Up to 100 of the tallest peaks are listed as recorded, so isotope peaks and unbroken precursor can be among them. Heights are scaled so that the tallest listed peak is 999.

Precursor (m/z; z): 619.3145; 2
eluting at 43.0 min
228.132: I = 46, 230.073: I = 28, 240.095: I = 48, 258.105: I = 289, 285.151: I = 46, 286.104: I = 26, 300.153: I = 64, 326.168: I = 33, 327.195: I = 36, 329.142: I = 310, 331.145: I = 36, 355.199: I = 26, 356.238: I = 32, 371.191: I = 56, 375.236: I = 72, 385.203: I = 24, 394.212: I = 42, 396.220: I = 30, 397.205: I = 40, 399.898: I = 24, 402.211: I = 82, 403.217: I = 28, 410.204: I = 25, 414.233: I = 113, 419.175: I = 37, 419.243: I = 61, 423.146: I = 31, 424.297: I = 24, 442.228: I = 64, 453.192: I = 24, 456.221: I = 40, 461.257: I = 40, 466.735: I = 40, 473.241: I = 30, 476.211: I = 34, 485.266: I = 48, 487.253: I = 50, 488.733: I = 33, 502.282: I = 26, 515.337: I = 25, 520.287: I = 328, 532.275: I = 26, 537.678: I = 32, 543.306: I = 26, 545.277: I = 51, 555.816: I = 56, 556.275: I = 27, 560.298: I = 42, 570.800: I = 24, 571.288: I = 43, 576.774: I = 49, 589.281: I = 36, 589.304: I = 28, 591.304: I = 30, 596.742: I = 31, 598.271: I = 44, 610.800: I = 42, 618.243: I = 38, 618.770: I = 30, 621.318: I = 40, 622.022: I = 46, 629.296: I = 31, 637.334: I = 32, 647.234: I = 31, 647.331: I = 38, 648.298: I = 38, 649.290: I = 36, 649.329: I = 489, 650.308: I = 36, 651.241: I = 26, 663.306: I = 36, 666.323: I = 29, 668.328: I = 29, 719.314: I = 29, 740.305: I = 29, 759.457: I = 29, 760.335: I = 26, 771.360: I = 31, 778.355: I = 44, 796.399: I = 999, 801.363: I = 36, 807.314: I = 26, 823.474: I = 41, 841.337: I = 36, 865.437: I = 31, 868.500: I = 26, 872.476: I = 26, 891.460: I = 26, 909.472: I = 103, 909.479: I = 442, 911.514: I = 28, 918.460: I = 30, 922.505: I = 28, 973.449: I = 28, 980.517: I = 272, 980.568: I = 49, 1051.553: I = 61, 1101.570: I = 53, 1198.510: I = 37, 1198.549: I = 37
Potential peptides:
1) ADAALFETPFR: very strong
Elemental formula: C57H84N14O17
Error: +0.5 ppm
Bond coverage: 7 of 10
Protein: site-specific DNA-methyltransferase (adenine-specific) (CCNA_00869, A0A0H3C6H9)
Species: Caulobacter vibrioides
Precursor neutral mass: 1236.614 Da
Cleavage: one end was not made by the enzyme
Order not shown by the fragments: A1-D2, P9-R11
What each peak is: b3-H2O at 240.095 | b3 at 258.105 | b4 at 329.142 | internal DAAL at 371.191 | y3-NH3 at 402.211 | y3-NH3 isotope at 403.217 | a5 at 414.233 | y3 at 419.243 | b5 at 442.228 | y4-H2O at 502.282 | y4 at 520.287 | b6-H2O at 571.288 | precursor-NH3²⁺ at 610.800 | y5 at 649.329 | y6 at 796.399 | y7-H2O at 891.460 | y7 at 909.479 | y8 at 980.517 | y9 at 1051.553

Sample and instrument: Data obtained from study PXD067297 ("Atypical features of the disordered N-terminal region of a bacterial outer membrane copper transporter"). Species of origin: Caulobacter vibrioides NA1000. The protease here was trypsin. The experiment used timsTOF Pro as its mass spectrometer.